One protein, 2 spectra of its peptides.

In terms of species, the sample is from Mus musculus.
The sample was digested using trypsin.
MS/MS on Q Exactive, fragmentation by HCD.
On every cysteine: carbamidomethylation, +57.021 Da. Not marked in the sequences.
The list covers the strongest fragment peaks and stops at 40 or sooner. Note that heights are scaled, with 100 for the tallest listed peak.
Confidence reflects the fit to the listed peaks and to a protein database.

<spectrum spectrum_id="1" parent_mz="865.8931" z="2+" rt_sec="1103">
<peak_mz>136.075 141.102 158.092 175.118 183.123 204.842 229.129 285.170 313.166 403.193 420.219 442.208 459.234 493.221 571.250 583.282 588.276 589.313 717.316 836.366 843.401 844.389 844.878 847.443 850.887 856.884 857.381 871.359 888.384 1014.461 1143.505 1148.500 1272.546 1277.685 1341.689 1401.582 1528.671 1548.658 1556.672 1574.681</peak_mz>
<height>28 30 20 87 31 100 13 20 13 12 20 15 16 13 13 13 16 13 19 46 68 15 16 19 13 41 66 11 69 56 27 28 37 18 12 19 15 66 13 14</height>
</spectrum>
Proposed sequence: (+26)-RFEEEGNPYYSSAR [highly likely, 90%]
Ion assignments: 175.118 is y1, 420.219 is y4, 583.282 is y5, 843.401 is y7, 1014.461 is y9, 1143.505 is y10, 1272.546 is y11, 1401.582 is y12, 1548.658 is y13, 183.123 is b1, 459.234 is b3, 588.276 is b4, 717.316 is b5, 888.384 is b7, 493.221 is b8^2, 1148.500 is b9, 1556.672 is b13, 158.092 is y1-NH3, 229.129 is y2-NH3, 403.193 is y4-NH3, 313.166 is b2-NH3, 442.208 is b3-NH3, 571.250 is b4-NH3, 871.359 is b7-NH3, 1528.671 is a13, 856.884 is precursor-H2O^2, 857.381 is precursor-NH3^2, 136.075 is imm(Y)

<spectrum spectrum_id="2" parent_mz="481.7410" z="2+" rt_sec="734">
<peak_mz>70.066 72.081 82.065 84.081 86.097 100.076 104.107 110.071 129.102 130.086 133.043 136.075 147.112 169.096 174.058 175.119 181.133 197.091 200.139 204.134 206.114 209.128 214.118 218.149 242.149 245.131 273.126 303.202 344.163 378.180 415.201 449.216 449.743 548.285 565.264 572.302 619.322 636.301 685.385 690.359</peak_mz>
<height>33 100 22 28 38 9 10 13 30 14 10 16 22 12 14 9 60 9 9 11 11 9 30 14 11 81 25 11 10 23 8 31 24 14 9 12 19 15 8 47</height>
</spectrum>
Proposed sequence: (+26)-M(ox)VAAVACAK [highly likely, 90%]
Ion assignments: 147.112 is y1, 218.149 is y2, 378.180 is y3, 449.216 is y4, 548.285 is y5, 619.322 is y6, 690.359 is y7, 174.058 is b1, 273.126 is b2, 344.163 is b3, 415.201 is b4, 129.102 is y1-H2O, 130.086 is y1-NH3, 200.139 is y2-H2O, 209.128 is b2-CH4SO, 245.131 is a2, 449.743 is precursor-CH4SO^2, 242.149 is VAA internal, 72.081 is imm(V), 84.081 is imm(K-NH3), 133.043 is imm(C(cam))

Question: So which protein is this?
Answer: Methylcrotonoyl-CoA carboxylase beta chain, mitochondrial (Mccc2, Q3ULD5).

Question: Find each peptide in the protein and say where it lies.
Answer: MVAAVACAK (425-433), RFEEEGNPYYSSAR (512-525).

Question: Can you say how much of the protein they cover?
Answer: 23 of 563 residues covered (4%).